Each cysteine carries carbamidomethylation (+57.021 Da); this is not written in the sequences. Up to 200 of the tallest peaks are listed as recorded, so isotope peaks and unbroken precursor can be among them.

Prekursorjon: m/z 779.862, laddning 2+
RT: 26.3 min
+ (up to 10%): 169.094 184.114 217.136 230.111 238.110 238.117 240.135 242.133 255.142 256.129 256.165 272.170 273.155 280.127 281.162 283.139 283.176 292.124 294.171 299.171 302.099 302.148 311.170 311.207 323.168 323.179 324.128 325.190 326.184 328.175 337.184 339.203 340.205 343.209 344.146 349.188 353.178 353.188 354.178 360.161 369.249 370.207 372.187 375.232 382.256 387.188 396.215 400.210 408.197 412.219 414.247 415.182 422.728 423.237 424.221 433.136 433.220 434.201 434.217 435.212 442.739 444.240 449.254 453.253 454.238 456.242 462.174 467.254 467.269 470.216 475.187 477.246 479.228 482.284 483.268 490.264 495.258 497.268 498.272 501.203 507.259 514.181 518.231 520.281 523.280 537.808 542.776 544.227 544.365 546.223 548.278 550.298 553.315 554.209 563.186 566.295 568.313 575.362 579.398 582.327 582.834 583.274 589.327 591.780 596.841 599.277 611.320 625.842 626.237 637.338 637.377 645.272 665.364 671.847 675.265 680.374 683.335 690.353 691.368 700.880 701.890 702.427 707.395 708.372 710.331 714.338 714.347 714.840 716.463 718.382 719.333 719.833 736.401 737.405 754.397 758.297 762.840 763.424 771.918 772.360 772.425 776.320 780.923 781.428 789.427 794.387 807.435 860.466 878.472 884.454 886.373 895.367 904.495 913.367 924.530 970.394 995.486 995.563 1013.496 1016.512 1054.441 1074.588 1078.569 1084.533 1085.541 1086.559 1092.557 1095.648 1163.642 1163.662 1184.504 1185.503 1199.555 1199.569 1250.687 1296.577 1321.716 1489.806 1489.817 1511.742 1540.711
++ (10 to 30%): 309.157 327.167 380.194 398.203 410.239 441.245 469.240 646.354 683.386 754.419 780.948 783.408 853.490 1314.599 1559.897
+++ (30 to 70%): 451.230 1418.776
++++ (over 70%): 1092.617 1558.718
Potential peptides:
* MIDDAETHGVDLSR - 90%
Calculated mass: 1557.7093 Da; Explained intensity: 26%; Organism: Caulobacter vibrioides; Neutral mass: 1557.709 Da; Order not fixed by the main ion series: L12-R14
Marked peaks: [(375.23, "y3"), (490.26, "y4"), (589.33, "y5"), (646.35, "y6"), (783.41, "y7"), (884.45, "y8"), (442.74, "y8(2+)"), (1013.50, "y9"), (507.26, "y9(2+)"), (1084.53, "y10"), (542.78, "y10(2+)"), (1199.57, "y11"), (1314.60, "y12"), (714.34, "y13(2+)"), (360.16, "b3"), (475.19, "b4"), (546.22, "b5"), (675.27, "b6"), (776.32, "b7"), (913.37, "b8"), (970.39, "b9"), (1184.50, "b11"), (434.22, "y8-17(2+)"), (995.49, "y9-18"), (591.78, "y11-17(2+)"), (1296.58, "y12-18"), (758.30, "b7-18"), (895.37, "b8-18"), (217.14, "a2"), (518.23, "a5"), (1558.72, "prec"), (714.84, "y13(2+) isotope"), (1085.54, "y10 isotope"), (1185.50, "b11 isotope")]
Another precursor seems to contribute: IAALLPHHPQIGHR/2 at m/z 780.45, with b3 256.17, b4 369.25, y4 482.28, y6 707.40, y9 1078.57

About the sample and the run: The sample originates from Caulobacter vibrioides NA1000. Sample details: strain: NA1000; material: whole cells. Digestion protease: trypsin. Measurements were performed with timsTOF Pro as the instrument.